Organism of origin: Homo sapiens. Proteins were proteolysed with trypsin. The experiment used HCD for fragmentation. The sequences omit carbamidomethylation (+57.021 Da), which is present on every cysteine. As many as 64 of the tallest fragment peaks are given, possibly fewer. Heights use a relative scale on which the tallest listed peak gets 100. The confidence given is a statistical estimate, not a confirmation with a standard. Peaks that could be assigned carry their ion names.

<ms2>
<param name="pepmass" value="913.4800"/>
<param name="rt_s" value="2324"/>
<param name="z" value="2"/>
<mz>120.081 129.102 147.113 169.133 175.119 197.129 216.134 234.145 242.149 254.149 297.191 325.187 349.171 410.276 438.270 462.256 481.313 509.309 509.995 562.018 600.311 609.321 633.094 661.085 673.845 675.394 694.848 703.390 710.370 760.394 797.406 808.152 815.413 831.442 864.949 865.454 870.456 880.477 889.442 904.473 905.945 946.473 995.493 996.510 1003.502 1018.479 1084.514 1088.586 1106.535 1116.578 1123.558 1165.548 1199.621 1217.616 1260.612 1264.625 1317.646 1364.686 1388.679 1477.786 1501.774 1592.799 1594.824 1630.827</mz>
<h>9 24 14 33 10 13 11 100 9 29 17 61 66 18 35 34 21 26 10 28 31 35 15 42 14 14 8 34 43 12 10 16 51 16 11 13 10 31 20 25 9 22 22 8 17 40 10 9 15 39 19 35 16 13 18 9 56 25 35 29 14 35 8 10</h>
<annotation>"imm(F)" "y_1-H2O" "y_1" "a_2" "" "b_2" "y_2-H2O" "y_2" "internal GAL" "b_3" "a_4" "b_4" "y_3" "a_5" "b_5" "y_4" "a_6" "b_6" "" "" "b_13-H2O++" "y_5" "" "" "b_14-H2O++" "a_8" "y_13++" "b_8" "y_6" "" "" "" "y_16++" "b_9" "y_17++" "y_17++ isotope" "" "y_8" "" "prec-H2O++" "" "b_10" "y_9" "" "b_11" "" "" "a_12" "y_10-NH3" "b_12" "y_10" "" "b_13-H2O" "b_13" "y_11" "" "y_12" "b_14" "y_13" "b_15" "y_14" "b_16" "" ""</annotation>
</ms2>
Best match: PVGALAGHQDGITFIDSK (secure)
PTMs: none | Chemical formula: C81H128N22O26 | Theoretical neutral mass: 1824.9370 Da | Error: +4.6 ppm | Intensity explained: 80% | Cleavages seen: 17 of 17 | Protein's organism: Homo sapiens | Residues the ladder does not order: none